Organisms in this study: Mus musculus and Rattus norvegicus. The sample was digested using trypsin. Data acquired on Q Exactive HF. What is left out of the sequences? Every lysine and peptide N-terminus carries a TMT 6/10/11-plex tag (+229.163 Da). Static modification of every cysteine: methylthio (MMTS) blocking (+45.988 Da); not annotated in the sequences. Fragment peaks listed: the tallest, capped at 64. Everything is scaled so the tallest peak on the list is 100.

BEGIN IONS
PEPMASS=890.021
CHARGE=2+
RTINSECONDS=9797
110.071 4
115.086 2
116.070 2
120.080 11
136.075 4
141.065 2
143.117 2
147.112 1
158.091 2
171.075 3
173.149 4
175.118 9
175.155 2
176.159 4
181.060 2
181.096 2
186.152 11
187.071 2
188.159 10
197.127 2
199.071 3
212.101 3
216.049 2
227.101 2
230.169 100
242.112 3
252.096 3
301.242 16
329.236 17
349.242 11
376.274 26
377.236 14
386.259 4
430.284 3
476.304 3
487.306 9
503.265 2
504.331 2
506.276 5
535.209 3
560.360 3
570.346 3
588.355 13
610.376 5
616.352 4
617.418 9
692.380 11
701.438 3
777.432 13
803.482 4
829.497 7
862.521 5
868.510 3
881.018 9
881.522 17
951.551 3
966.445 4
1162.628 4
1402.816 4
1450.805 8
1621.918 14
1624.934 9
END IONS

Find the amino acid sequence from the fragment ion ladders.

Charge 2+ and m/z 890.021 put the neutral mass of the precursor at 1778.027 Da.

The y ions, taken from the C-terminus, build up from water plus a proton (19.018):
y1 376.274: +357.256 = K(+229.16)
y2 504.331: +128.057 = Q
y3 617.418: +113.087 = L/I
y(n) 803.482: +186.064 = a gap (could be W, or A + D, or E + G, in either order)
y(n) 1450.805: +647.323 = a gap, left open
Subtract the last y ion from the whole peptide (MH+): 328.23 = V with the terminal +229.16

For the b series, read from the N-terminus and start from a proton (1.007):
b1 329.236: +328.229 = V with the terminal +229.16
b2 430.284: +101.048 = T
b3 487.306: +57.022 = G
b4 588.355: +101.049 = T
b5 701.438: +113.083 = L/I
b6 829.497: +128.059 = Q
b(n) 1162.628: +333.131 = a gap (could be F + W, or M(+15.99) + W, in either order)
From the end of the b ladder to the whole peptide (MH+, less water): 598.40 = a gap, left open

Across the two ladders, b 829.497 to the complement of y 803.482: 147.06 = F

Combined: VTGTLQF[gap 186.064]LQK. These steps give only the mass of each gap. L is written for L/I.

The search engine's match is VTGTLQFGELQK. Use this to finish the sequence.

The gap of 186.064 is GE, calculated 186.064.
Its calculated mass is 1778.034 Da, and the precursor gives 1778.027.

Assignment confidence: almost certain, 99%
Fragment assignments:
m/z 230.17: intact tag
m/z 376.27: y1
m/z 329.24: b1
m/z 881.52: prec-H2O 2+ iso1
m/z 301.24: a1
m/z 588.36: b4
m/z 120.08: Imm-F
m/z 617.42: y3
m/z 881.02: prec-H2O 2+
m/z 487.31: b3
m/z 1450.81: y11
m/z 829.50: b6
m/z 803.48: y5
m/z 1162.63: b9
m/z 430.28: b2
m/z 570.35: b4-H2O
m/z 701.44: b5
m/z 560.36: a4
m/z 504.33: y2